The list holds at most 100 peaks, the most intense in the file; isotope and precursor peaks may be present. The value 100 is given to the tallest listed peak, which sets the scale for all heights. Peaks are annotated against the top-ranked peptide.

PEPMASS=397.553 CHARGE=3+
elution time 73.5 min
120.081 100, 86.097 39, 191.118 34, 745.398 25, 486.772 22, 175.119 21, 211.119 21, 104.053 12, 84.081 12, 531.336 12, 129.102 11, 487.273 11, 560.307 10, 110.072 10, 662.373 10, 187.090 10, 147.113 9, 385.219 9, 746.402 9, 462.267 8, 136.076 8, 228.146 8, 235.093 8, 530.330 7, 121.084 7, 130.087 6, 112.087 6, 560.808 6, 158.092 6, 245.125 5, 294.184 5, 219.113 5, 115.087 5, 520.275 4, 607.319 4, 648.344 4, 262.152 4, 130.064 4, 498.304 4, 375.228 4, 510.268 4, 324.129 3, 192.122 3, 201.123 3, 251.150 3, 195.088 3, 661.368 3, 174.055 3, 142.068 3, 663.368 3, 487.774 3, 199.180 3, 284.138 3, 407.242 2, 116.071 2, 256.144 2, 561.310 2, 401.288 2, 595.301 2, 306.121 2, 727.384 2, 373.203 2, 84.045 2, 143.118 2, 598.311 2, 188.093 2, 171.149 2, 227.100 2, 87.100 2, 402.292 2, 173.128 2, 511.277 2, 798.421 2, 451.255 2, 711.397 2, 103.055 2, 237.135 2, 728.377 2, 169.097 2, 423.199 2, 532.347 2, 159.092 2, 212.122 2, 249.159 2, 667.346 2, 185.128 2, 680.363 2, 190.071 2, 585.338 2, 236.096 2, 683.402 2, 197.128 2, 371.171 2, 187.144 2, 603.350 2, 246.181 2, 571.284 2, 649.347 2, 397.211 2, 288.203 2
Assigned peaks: 120.081 imm. F | 86.097 imm. L/I | 191.118 a2 | 745.398 y6 | 486.772 y8^2+ | 175.119 y1 | 487.273 y8^2+ 13C | 560.307 y9^2+ | 746.402 y6 13C | 462.267 y4 | 228.146 AR internal | 121.084 imm. F 13C | 112.087 imm. R-NH3 | 560.808 y9^2+ 13C | 158.092 y1-NH3 | 245.125 y2-NH3 | 219.113 b2 | 648.344 y5 | 262.152 y2 | 192.122 a2 13C | 201.123 SL internal | 487.774 y8^2+ 13C2 | 284.138 PW internal | 256.144 PW-CO internal | 561.310 y9^2+ 13C2 | 727.384 y6-H2O | 373.203 y6^2+ | 87.100 imm. L/I 13C | 173.128 SL-CO internal | 511.277 ARPW internal | 451.255 y7^2+ | 728.377 y6-NH3 | 159.092 imm. W | 371.171 PWS internal | 571.284 PWSLS internal | 649.347 y5 13C
What it could be:
* AFARPWSLSR [99%]
Mods: none
Backbone bonds with an ion: 8 of 9
Residues whose order the peaks leave open: S7-L8

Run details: Species sampled: Homo sapiens. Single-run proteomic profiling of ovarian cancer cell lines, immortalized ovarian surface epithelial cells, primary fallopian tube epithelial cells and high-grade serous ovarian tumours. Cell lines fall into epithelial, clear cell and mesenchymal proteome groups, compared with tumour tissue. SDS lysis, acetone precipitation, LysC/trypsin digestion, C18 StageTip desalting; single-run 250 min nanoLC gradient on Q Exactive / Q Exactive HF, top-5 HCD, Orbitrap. Experimental condition: material: cell line; strain: OVCAR5. The proteins underwent trypsin digestion. MS2 fragmentation method: HCD.